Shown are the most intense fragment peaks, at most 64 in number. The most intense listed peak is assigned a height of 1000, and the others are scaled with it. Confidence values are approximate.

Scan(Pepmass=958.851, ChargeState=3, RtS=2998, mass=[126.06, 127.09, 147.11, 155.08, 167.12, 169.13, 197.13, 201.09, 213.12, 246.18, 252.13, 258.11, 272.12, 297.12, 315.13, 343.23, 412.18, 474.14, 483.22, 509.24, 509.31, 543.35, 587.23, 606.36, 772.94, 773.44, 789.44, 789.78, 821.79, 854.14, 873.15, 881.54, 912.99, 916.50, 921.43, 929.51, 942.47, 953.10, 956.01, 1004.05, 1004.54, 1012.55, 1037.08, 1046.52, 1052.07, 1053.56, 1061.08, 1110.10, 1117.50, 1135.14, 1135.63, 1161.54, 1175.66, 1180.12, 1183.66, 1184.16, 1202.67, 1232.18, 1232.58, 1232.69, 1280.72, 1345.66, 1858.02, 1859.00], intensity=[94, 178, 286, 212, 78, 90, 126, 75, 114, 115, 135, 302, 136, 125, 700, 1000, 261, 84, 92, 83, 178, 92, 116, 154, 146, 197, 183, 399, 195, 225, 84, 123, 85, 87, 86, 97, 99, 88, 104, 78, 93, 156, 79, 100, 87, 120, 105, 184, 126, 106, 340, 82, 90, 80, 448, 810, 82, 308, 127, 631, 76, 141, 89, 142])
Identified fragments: 147.11: y1, 246.18: y2, 252.13: int. GPP, 258.11: b2, 297.12: b3-H2O, 315.13: b3, 343.23: y3, 412.18: b4, 509.24: b5, 509.31: int. PPVSK, 543.35: y5, 606.36: int. PPPVSK, 772.94: y14^2+, 773.44: y14^2+ iso1, 854.14: y24^3+, 873.15: y25^3+, 881.54: y8, 929.51: y17^2+, 1037.08: y19^2+, 1135.14: y21^2+, 1183.66: y22^2+, 1184.16: y22^2+ iso1, 1232.18: y23^2+, 1232.69: y23^2+ iso1, 1280.72: y24^2+, 1858.02: y17
Rank 1: (+43.01)-DVGPPPPVSKPSEPRPSPEPQISIPVK (prob. 99%)
Modified residues: carbamylation on the N-terminus
Elemental formula: C129H208N34O40
Theoretical neutral mass: 2873.5287 Da
Explained intensity: 59%
Backbone bonds with an ion: 13 of 26
Neutral mass: 2873.531 Da
Order not fixed by the main ion series: D1-V2, P7-V8, S9-K10, P11-E13, P14-E19, P20-I22, S23-I24

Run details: The sample was taken from Homo sapiens. Conditions of this sample: clinical group: histologically normal; time: adult; material: CD4+ T cells; extract: basic reversed-phase peptide fractionation; method: basic reversed-phase fractionation, LTQ Orbitrap Elite; fraction: 07. Proteolysis: trypsin. Fragmentation technique: HCD.